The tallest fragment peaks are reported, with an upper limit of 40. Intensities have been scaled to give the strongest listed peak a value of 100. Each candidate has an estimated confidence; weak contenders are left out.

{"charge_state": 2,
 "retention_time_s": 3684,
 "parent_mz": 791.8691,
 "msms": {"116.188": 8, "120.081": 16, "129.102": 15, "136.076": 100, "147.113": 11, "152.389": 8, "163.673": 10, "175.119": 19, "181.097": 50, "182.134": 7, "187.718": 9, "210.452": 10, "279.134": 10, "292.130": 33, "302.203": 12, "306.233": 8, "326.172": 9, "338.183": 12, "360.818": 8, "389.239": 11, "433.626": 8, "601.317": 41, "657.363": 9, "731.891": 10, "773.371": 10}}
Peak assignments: 147.113 = y1 +K | 389.239 = y3 +IE | 601.317 = y5 +PD | 773.371 = y7 +GD | 292.130 = b2 +YQ | 129.102 = y1-H2O | 326.172 = int PDI | 120.081 = imm. F | 136.076 = imm. Y
Top hit: YQFEELGDPDIEK
Match confidence: fairly high, 90%
Formula: C71H103N15O26
Theoretical neutral mass: 1581.7199 Da
Bonds covered: 5 of 12
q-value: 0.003
Organism: Phaeodactylum tricornutum
Precursor neutral mass: 1581.724 Da

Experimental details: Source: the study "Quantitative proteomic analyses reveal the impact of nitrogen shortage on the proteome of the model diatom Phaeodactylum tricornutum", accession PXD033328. The sample was sourced from Phaeodactylum tricornutum. Sample details: strain: Pt1 CCMP2561; material: cells; time: 7 days. Proteins were subjected to digestion with trypsin. Which instrument and fragmentation? Q Exactive HF and HCD.